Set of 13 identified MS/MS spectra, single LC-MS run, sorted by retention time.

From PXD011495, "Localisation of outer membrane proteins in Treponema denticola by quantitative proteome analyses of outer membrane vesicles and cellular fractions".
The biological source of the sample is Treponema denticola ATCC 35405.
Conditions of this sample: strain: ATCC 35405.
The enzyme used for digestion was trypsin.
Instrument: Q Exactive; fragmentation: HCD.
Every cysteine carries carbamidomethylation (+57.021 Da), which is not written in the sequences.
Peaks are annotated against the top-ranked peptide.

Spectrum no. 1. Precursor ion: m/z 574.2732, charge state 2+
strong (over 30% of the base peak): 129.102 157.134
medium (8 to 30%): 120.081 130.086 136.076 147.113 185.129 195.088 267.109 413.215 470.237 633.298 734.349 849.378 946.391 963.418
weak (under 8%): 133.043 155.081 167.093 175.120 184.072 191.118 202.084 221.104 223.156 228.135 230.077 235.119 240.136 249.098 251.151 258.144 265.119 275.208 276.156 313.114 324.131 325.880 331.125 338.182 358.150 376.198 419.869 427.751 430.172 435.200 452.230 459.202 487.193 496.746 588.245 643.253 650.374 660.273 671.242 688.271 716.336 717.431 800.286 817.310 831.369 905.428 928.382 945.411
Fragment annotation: 129.102: y1-H2O; 130.086: y1-NH3; 136.076: imm. Y; 147.113: y1; 157.134: a2; 167.093: internal GH-CO; 185.129: b2; 195.088: internal GH; 202.084: internal ND-CO; 228.135: internal IN; 230.077: internal ND; 249.098: internal HE-H2O; 258.144: y2-H2O; 265.119: internal TY; 267.109: internal HE; 276.156: y2; 313.114: internal NDT-H2O; 324.131: internal GHE; 331.125: internal NDT; 358.150: internal YGH; 413.215: y3; 452.230: y4-H2O; 459.202: internal TYGH; 470.237: y4; 487.193: internal YGHE; 633.298: y5; 716.336: y6-H2O; 734.349: y6; 831.369: y7-H2O; 849.378: y7; 945.411: y8-H2O; 946.391: y8-NH3; 963.418: y8
Likeliest peptide: AINDTYGHEK, 99%
Calculated mass: 1146.5306 Da | Bond coverage: 8 of 9 | From protein: diguanylate cyclase (TDE_2726, Q73J50) | Residues the ladder does not order: A1-I2

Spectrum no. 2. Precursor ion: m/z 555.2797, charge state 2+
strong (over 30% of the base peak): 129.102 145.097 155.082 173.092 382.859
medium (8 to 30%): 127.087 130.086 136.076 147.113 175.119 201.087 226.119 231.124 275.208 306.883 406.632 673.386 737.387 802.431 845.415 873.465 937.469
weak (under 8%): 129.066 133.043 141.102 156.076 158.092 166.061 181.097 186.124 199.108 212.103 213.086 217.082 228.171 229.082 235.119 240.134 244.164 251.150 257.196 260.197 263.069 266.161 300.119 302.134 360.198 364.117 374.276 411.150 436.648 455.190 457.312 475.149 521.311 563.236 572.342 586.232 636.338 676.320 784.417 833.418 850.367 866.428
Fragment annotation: 129.102: y1-H2O; 130.086: y1-NH3; 145.097: a2; 147.113: y1; 155.082: b2-H2O; 173.092: b2; 226.119: b3-H2O; 257.196: y2-H2O; 275.208: y2; 302.134: internal TAE; 364.117: internal TDM[Oxidation]; 374.276: y3; 457.312: y4-CH4SO; 521.311: y4; 572.342: y5-CH4SO; 636.338: y5; 673.386: y6-CH4SO; 737.387: y6; 802.431: y7-CH4SO; 866.428: y7; 873.465: y8-CH4SO; 937.469: y8
Likeliest peptide: ATAETDM[Oxidation]VKK, 99%
Calculated mass: 1108.5434 Da | Bond coverage: 8 of 9 | From protein: Lipoprotein, putative (TDE_0993, Q73P07) | Residues the ladder does not order: A1-T2

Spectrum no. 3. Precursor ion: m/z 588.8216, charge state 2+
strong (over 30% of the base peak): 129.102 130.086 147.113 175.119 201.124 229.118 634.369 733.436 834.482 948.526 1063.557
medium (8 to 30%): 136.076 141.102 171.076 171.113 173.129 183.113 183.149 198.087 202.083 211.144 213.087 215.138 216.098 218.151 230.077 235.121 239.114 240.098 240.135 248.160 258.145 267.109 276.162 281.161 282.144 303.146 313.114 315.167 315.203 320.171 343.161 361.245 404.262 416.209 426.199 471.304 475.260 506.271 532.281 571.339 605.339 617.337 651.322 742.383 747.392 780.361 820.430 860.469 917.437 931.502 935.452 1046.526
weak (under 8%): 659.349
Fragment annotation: 129.102: y1-H2O; 130.086: y1-NH3; 136.076: imm. Y; 147.113: y1; 198.087: internal NT-H2O; 201.124: a2; 202.083: internal DN-CO; 216.098: internal NT; 218.151: y2; 229.118: b2; 230.077: internal DN; 315.167: a3; 315.203: y3; 320.171: internal YR; 343.161: b3; 426.199: b4-H2O; 471.304: y4; 532.281: y9²⁺; 617.337: y5-NH3; 634.369: y5; 733.436: y6; 834.482: y7; 931.502: y8-NH3; 948.526: y8; 1046.526: y9-NH3; 1063.557: y9
Likeliest peptide: IDNTVYRPAK, 99%
Calculated mass: 1175.6299 Da | Bond coverage: 9 of 9 | From protein: Peptide ABC transporter, periplasmic peptide-binding protein, putative (TDE_2629, Q73JE6) | Residues the ladder does not order: none

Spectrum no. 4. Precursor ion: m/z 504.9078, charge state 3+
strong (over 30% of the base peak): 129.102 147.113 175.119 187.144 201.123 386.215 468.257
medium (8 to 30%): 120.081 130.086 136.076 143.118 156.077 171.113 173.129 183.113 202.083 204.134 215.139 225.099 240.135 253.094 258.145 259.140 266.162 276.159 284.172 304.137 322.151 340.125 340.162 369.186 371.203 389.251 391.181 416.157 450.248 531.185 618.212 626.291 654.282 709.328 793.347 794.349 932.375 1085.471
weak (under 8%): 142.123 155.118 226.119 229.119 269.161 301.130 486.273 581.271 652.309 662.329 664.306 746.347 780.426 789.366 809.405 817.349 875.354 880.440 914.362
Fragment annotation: 129.102: y1-H2O; 130.086: y1-NH3; 136.076: imm. Y; 143.118: a2; 147.113: y1; 171.113: b2; 202.083: internal GGS; 226.119: y4-NH3²⁺; 240.135: internal GSL-H2O; 258.145: internal GSL; 266.162: y2-H2O; 284.172: y2; 322.151: internal PSH; 340.125: internal SDH; 371.203: y3; 416.157: internal DHY; 450.248: y4-H2O; 468.257: y4; 531.185: internal DHYD; 746.347: y6; 1085.471: y9
Likeliest peptide: IGGSLSDHYDPSHK, 98%
Calculated mass: 1511.7005 Da | Bond coverage: 7 of 13 | From protein: Neutral zinc metallopeptidase (TDE_2163, Q73KQ4) | Residues the ladder does not order: I1-G2, G3-L5, S6-H8, Y9-D10

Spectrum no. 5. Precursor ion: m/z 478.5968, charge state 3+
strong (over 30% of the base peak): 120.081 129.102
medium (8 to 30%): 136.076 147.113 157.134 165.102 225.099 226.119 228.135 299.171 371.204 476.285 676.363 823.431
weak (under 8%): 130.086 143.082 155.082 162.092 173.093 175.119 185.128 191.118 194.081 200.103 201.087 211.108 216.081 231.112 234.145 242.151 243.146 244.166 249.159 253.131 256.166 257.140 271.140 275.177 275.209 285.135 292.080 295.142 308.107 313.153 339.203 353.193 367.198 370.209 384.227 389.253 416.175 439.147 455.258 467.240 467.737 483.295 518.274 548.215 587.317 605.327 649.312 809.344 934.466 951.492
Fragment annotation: 120.081: imm. F; 129.102: y1-H2O; 130.086: y1-NH3; 143.082: internal AA; 147.113: y1; 157.134: internal AI-CO; 173.093: internal AE-CO; 185.128: internal AI; 200.103: internal QA; 201.087: internal AE; 211.108: b2-NH3; 228.135: b2; 242.151: internal IQ; 243.146: internal NK; 256.166: internal AAI; 271.140: internal QAA; 275.209: y2; 299.171: b3; 370.209: b4; 384.227: internal QAAI; 389.253: y3; 467.240: y8-H2O²⁺; 467.737: y8-NH3²⁺; 476.285: y4; 483.295: b5; 587.317: y5-H2O; 605.327: y5; 676.363: y6; 823.431: y7; 934.466: y8-NH3; 951.492: y8
Likeliest peptide: VQAAIQFAESNKK, 99%
Calculated mass: 1432.7674 Da | Bond coverage: 11 of 12 | From protein: Carbamate kinase (arcC, Q73JT3) | Residues the ladder does not order: V1-Q2

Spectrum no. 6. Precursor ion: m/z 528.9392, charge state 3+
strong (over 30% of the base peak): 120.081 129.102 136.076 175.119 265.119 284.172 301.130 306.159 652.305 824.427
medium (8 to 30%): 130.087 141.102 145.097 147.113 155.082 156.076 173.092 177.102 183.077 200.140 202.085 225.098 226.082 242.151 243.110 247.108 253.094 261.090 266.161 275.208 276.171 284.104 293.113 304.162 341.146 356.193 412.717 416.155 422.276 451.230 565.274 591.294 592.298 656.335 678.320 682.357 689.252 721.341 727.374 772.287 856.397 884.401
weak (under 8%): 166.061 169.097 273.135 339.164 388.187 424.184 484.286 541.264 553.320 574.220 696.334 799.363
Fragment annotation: 129.102: y1-H2O; 130.087: y1-NH3; 136.076: imm. Y; 147.113: y1; 265.119: a2; 266.161: y2-H2O; 284.172: y2; 293.113: b2; 341.146: internal PAGD; 356.193: internal IQN; 388.187: b3-H2O; 412.717: y8²⁺; 484.286: y4; 541.264: internal PAGDTV; 656.335: y6; 727.374: y7; 824.427: y8
Likeliest peptide: EYIQNLPAGDTVHK, 99%
Calculated mass: 1583.7944 Da | Bond coverage: 7 of 13 | From protein: Conserved domain protein (TDE_2737, Q73J39) | Residues the ladder does not order: E1-Y2, I3-L6, G9-D10, T11-V12
Likely co-fragmented peptide: YHDSADTIEMFKK (3+), giving 275.208: y2; 301.130: b2; 416.155: b3; 422.276: y3; 553.320: y4; 682.357: y5; 689.252: b6

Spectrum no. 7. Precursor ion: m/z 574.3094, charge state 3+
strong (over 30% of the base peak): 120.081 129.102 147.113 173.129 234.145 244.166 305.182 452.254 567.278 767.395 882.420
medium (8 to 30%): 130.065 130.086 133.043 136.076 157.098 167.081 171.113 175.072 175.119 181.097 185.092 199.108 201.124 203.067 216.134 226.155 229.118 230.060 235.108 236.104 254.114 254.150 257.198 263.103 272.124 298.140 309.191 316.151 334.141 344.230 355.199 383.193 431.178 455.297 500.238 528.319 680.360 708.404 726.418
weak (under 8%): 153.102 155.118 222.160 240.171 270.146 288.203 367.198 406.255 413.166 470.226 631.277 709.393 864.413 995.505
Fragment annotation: 120.081: imm. F; 129.102: b2²⁺; 130.086: y1-NH3; 147.113: y1; 157.098: internal PS-CO; 167.081: internal PS-H2O; 171.113: internal PT-CO; 173.129: internal SI-CO; 175.072: internal SS; 181.097: internal PT-H2O; 185.092: internal PS; 199.108: internal PT; 201.124: internal SI; 203.067: internal DS; 216.134: y2-H2O; 226.155: internal KP; 229.118: internal ID; 234.145: y2; 235.108: internal DF-CO; 240.171: b2-NH3; 254.114: internal PSS-H2O; 257.198: b2; 263.103: internal DF; 272.124: internal PSS; 298.140: internal SID-H2O; 305.182: y3; 316.151: internal SID; 334.141: internal DFA; 355.199: b7-NH3²⁺; 383.193: internal PTPS; 431.178: internal DSID; 452.254: y4; 455.297: b4; 470.226: internal PTPSS; 500.238: internal PSSID; 567.278: y5; 680.360: y6; 708.404: b7-H2O; 709.393: b7-NH3; 726.418: b7; 767.395: y7; 864.413: y8-H2O; 882.420: y8; 995.505: y9
Likeliest peptide: KKPTPSSIDSIDFASK, 99%
Calculated mass: 1719.9043 Da | Bond coverage: 11 of 15 | From protein: Translation initiation factor IF-2 (infB, Q73NP6) | Residues the ladder does not order: P3-T4, P5-S7

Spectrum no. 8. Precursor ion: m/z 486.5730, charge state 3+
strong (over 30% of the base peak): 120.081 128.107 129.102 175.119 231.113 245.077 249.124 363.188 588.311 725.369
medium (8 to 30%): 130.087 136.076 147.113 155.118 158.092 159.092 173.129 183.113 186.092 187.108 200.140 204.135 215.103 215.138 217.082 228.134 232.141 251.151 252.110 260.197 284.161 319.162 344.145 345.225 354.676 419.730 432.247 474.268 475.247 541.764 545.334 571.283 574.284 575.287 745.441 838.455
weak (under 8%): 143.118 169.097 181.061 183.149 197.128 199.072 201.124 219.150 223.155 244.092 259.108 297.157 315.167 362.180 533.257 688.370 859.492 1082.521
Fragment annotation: 120.081: imm. F; 158.092: y1-NH3; 175.119: y1; 187.108: internal VD-CO; 215.103: internal VD; 217.082: internal DE-CO; 223.155: internal LH-CO; 244.092: internal NE; 245.077: internal DE; 249.124: a2; 251.151: internal LH; 252.110: internal HN; 259.108: b2-H2O; 344.145: internal VDE; 345.225: y3; 354.676: y6-NH3²⁺; 363.188: y6²⁺; 419.730: y7²⁺; 474.268: y4; 475.247: y8-H2O²⁺; 533.257: y9-NH3²⁺; 541.764: y9²⁺; 571.283: y5-NH3; 588.311: y5; 725.369: y6; 838.455: y7; 1082.521: y9
Likeliest peptide: EFVDELHNEGLR, 99%
Calculated mass: 1456.6947 Da | Bond coverage: 7 of 11 | From protein: Glycerophosphoryl diester phosphodiesterase family protein (TDE_0957, Q73P42) | Residues the ladder does not order: E1-V3, D4-E5, G10-L11
Likely co-fragmented peptide: INSLILDGK (2+), giving 147.113: y1; 204.135: y2; 228.134: b2; 315.167: b3; 319.162: y3; 432.247: y4; 545.334: y5; 745.441: y7; 859.492: y8

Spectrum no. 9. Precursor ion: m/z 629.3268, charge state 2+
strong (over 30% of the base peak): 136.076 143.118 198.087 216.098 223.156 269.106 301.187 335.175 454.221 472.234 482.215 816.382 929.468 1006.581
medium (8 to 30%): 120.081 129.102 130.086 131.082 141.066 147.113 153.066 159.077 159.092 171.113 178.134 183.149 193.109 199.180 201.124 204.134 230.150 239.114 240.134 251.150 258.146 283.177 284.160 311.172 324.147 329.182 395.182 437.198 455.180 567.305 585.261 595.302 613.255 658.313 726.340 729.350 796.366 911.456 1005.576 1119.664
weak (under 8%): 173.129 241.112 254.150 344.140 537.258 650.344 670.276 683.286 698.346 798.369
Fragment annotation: 129.102: y1-H2O; 130.086: y1-NH3; 131.082: a2; 141.066: b2-H2O; 143.118: internal GI-CO; 147.113: y1; 159.077: b2; 159.092: imm. W; 171.113: internal GI; 173.129: internal LS-CO; 198.087: b3-H2O; 201.124: internal LS; 204.134: y2; 216.098: b3; 240.134: internal SGI-H2O; 241.112: internal HM-CO; 258.146: internal SGI; 269.106: internal HM; 301.187: a4; 311.172: b4-H2O; 324.147: internal WH; 329.182: b4; 335.175: y3; 395.182: internal AWH; 454.221: y4-H2O; 472.234: y4; 482.215: internal SAWH; 658.313: y5; 729.350: y6; 798.369: y7-H2O; 816.382: y7; 911.456: y8-H2O; 929.468: y8
Likeliest peptide: ASGILSAWHMGK, 99%
Calculated mass: 1256.6336 Da | Bond coverage: 10 of 11 | From protein: Glycine reductase complex protein GrdC (grdC, Q73R51) | Residues the ladder does not order: A1-S2

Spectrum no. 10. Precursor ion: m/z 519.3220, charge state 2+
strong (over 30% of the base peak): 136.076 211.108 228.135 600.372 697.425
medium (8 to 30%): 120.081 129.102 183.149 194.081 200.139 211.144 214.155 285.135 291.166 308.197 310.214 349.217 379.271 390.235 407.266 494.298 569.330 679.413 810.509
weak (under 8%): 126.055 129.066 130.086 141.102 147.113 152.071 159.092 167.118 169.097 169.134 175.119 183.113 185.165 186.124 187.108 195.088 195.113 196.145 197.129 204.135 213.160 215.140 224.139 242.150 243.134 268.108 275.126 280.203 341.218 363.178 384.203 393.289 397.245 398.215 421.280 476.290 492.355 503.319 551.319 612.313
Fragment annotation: 129.102: y1-H2O; 130.086: y1-NH3; 147.113: y1; 167.118: internal PP-CO; 183.149: internal LP-CO; 185.165: internal LV-CO; 186.124: y2-H2O; 187.108: y2-NH3; 195.113: internal PP; 200.139: a2; 204.135: y2; 211.108: b2-NH3; 211.144: internal LP; 213.160: internal LV; 214.155: internal QL-CO; 228.135: b2; 242.150: internal QL; 291.166: y3; 308.197: internal LPP; 310.214: internal PLV; 341.218: b3; 349.217: y7²⁺; 390.235: y4; 397.245: y8-NH3²⁺; 407.266: internal PPLV; 421.280: internal LPPL; 494.298: internal PPLVS; 503.319: y5; 551.319: internal PPLVSG; 600.372: y6; 679.413: y7-H2O; 697.425: y7; 810.509: y8
Likeliest peptide: VQLPPLVSGK, 99%
Calculated mass: 1036.6281 Da | Bond coverage: 8 of 9 | From protein: FecR protein domain-containing protein (TDE_1985, Q73L80) | Residues the ladder does not order: V1-Q2

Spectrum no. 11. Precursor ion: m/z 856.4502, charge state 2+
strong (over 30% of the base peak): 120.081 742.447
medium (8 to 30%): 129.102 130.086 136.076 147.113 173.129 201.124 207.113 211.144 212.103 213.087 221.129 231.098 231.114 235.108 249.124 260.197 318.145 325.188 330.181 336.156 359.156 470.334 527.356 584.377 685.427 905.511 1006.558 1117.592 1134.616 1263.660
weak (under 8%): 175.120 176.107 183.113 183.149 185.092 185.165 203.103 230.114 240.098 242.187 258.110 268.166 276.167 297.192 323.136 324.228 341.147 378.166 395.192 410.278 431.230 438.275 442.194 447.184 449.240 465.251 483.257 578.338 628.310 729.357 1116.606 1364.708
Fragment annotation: 120.081: imm. F; 129.102: y1-H2O; 130.086: y1-NH3; 136.076: imm. Y; 147.113: y1; 173.129: a2; 183.113: b2-H2O; 183.149: internal PL-CO; 201.124: b2; 203.103: internal TE-CO; 207.113: internal SF-CO; 211.144: internal PL; 212.103: internal GGP; 213.087: internal TE-H2O; 221.129: internal FT-CO; 230.114: internal QT; 231.098: internal TE; 231.114: internal FT-H2O; 235.108: internal SF; 240.098: internal EQ-H2O; 242.187: y2-H2O; 249.124: internal FT; 258.110: internal EQ; 260.197: y2; 268.166: internal GPL; 318.145: internal SFT-H2O; 324.228: internal PLL; 325.188: internal GGPL; 330.181: b3-H2O; 336.156: internal SFT; 341.147: internal TEQ-H2O; 359.156: internal TEQ; 378.166: internal FTE; 431.230: b4-H2O; 449.240: b4; 470.334: y4; 527.356: y5; 584.377: y6; 685.427: y7; 742.447: y8; 905.511: y9; 1006.558: y10; 1116.606: y11-H2O; 1117.592: y11-NH3; 1134.616: y11; 1263.660: y12; 1364.708: y13
Likeliest peptide: LSFTEQTYGTGGPLLK, 99%
Calculated mass: 1710.8829 Da | Bond coverage: 13 of 15 | From protein: Uncharacterized protein (TDE_2595, Q73JI0) | Residues the ladder does not order: L1-S2, P13-L14

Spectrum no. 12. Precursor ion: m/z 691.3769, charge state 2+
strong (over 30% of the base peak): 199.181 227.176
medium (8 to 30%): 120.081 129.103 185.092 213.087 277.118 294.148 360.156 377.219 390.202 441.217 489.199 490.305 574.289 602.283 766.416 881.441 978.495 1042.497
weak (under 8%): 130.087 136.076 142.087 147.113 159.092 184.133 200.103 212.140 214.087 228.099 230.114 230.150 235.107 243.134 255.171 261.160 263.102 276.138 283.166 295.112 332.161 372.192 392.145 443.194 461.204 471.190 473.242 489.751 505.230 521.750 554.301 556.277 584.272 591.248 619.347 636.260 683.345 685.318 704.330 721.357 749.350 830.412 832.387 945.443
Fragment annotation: 120.081: imm. F; 129.103: y1-H2O; 130.087: y1-NH3; 147.113: y1; 185.092: internal PD-CO; 199.181: a2; 213.087: internal PD; 227.176: b2; 230.150: y2-CH4SO; 235.107: internal DF-CO; 243.134: internal EL; 261.160: internal LF; 263.102: internal DF; 276.138: y2-H2O; 277.118: internal FE; 294.148: y2; 295.112: internal FM[Oxidation]; 360.156: internal PDF; 372.192: internal FEL-H2O; 377.219: y3-CH4SO; 390.202: internal FEL; 392.145: internal DFE; 441.217: y3; 473.242: internal IPDF; 489.199: internal PDFE; 489.751: y8-CH4SO²⁺; 490.305: y4-CH4SO; 505.230: internal DFEL; 521.750: y8²⁺; 554.301: y4; 602.283: internal PDFEL; 619.347: y5-CH4SO; 683.345: y5; 749.350: internal PDFELF; 766.416: y6-CH4SO; 830.412: y6; 881.441: y7-CH4SO; 945.443: y7; 978.495: y8-CH4SO; 1042.497: y8
Likeliest peptide: LLIPDFELFM[Oxidation]K, 99%
Calculated mass: 1380.7363 Da | Bond coverage: 9 of 10 | From protein: LysM domain protein (TDE_0018, Q73RR7) | Residues the ladder does not order: none

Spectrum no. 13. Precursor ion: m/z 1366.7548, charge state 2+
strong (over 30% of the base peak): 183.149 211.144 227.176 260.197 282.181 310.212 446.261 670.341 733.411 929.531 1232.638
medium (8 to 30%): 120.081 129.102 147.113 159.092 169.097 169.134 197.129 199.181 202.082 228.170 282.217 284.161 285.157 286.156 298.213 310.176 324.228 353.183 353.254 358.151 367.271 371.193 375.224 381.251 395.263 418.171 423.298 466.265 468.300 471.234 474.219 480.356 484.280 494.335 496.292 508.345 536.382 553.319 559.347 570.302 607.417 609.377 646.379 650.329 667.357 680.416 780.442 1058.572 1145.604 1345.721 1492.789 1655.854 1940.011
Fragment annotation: 120.081: imm. F; 129.102: y1-H2O; 147.113: y1; 159.092: imm. W; 169.097: internal AP; 169.134: internal PV-CO; 183.149: internal PI-CO; 197.129: internal PV; 199.181: a2; 211.144: internal PI; 227.176: b2; 260.197: y2; 282.181: internal LAP; 284.161: internal PVS; 285.157: internal GNL; 286.156: internal VW; 298.213: b3; 310.212: internal PIV; 358.151: internal WGN; 367.271: a4; 371.193: internal PVSS; 375.224: y3; 381.251: internal APIV; 395.263: b4; 446.261: y4; 471.234: internal WGNL; 480.356: a5; 484.280: internal PVSSI; 496.292: internal PIVW; 508.345: b5; 559.347: y5; 607.417: b6; 646.379: y6; 667.357: internal PIVWGN; 733.411: y7; 929.531: y9; 1058.572: y10; 1145.604: y11; 1232.638: y12; 1345.721: y13; 1492.789: y14; 1655.854: y15; 1940.011: y18
Likeliest peptide: LLAPIVWGNLYFISSEPVSSIADLK, 99%
Calculated mass: 2731.4837 Da | Bond coverage: 20 of 24 | From protein: SsuA/THI5-like domain-containing protein (TDE_0212, Q73R79) | Residues the ladder does not order: G8-L10, P17-V18